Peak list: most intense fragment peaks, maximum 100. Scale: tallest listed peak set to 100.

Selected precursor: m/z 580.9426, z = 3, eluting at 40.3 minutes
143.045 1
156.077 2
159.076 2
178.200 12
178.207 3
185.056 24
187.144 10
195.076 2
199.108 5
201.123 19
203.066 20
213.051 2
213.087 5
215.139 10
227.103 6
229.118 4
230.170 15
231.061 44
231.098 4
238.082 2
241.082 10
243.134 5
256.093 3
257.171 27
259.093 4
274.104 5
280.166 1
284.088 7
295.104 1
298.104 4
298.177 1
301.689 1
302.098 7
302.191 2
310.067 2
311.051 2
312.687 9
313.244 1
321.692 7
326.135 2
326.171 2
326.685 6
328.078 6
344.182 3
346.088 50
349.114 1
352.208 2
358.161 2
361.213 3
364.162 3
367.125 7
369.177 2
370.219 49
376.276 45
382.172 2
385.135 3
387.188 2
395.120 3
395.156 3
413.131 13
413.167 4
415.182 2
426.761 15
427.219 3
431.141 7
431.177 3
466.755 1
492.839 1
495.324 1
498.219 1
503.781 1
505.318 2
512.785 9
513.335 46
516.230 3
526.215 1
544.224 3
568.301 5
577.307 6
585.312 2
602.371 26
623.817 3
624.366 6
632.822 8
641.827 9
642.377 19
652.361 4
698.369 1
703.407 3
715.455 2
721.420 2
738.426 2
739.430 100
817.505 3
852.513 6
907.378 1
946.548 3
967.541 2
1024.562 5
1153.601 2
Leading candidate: DDDIEEGDLPEHK[TMT6plex] (very high, 99%)
Mods: a TMT 6/10/11-plex tag on K13
Theoretical neutral mass: 1739.8053 Da
Explained intensity: 75%
Bonds covered: 11 of 12
Precursor neutral mass: 1739.806 Da
Fragment matches:
- y(1), 376.276
- y(2), 513.335
- y(2)++, 257.171
- y(3), 642.377
- y(3)++, 321.692
- y(4), 739.430
- y(4)++, 370.219
- y(5), 852.513
- y(5)++, 426.761
- y(6), 967.541
- y(7), 1024.562
- y(7)++, 512.785
- y(8), 1153.601
- y(8)++, 577.307
- y(9)++, 641.827
- y(10)++, 698.369
- b(2), 231.061
- b(3), 346.088
- y(2)-H2O, 495.324
- y(3)-H2O, 624.366
- y(3)-H2O++, 312.687
- y(4)-H2O, 721.420
- y(4)-H2O++, 361.213
- y(7)-H2O++, 503.781
- y(8)-H2O++, 568.301
- y(9)-H2O++, 632.822
- b(2)-H2O, 213.051
- b(3)-H2O, 328.078
- a(2), 203.066
- PE-CO internal, 199.108
- DI-CO internal, 201.123
- IE-CO internal, 215.139
- PE internal, 227.103
- DI internal, 229.118
- EE-CO internal, 231.098
- EE-H2O internal, 241.082
- IE internal, 243.134
- EE internal, 259.093
- EGD-H2O internal, 284.088
- EGD internal, 302.098
- DLP internal, 326.171
- DIE internal, 358.161
- PEH internal, 364.162
- EGDL internal, 415.182
- EEGD internal, 431.141
- tag ion, 230.170

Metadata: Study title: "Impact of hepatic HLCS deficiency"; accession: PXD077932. Source species: Mus musculus. Sample conditions: run type: fraction series; material: liver; genotype: Hlcs floxed; time: 24 h fasted; tmt mix: eGFP-injected control and iCre-injected Hlcs liver knockout; fraction: 11. enzyme=trypsin. Which instrument and fragmentation? Orbitrap Fusion Lumos and HCD.